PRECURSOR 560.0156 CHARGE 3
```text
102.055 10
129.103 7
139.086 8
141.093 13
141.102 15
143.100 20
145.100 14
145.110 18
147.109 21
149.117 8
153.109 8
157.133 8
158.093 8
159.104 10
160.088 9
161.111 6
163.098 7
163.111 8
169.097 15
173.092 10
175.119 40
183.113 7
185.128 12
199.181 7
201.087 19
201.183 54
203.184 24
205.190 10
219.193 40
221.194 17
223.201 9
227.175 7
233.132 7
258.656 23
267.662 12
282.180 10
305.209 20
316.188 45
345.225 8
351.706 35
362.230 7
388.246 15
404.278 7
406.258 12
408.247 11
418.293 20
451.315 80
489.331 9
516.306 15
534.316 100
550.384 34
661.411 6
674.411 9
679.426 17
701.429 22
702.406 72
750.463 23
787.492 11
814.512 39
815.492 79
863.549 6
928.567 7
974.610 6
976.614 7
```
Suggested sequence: [iTRAQ8plex]-TQPALIAEVK[iTRAQ8plex]
ID confidence: confident
PTMs: an iTRAQ 8-plex tag on the N-terminus and an iTRAQ 8-plex tag on K10
Explained intensity: 41%
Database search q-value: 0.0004
Neutral mass: 1677.025 Da
Ion assignments: 534.316 = b2, 451.315 = y1, 815.492 = b5, 702.406 = b4, 550.384 = y2, 750.463 = y4, 305.209 = cleaved tag, 679.426 = y3, 516.306 = b2-H2O, 406.258 = b1, 787.492 = a5, 102.055 = immonium E, 282.180 = int. PAL, 674.411 = a4, 928.567 = b6, 661.411 = y3-H2O, 863.549 = y5

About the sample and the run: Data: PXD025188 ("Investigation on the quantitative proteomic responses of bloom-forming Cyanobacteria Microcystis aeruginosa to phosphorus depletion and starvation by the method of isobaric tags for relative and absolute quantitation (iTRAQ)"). Species: Microcystis aeruginosa. Recorded for this sample: strain: FACHB-905; material: cells; medium: BG-11 with varied phosphorus; time: 7 days; mixed conditions: phosphorus 5.4 mg/L (2 replicates), 0.054 mg/L (3 replicates), 0 mg/L (3 replicates); fraction: SCX fraction 5. Proteolysis: trypsin. The fragmentation method was HCD, and the measurements were made on Q Exactive HF.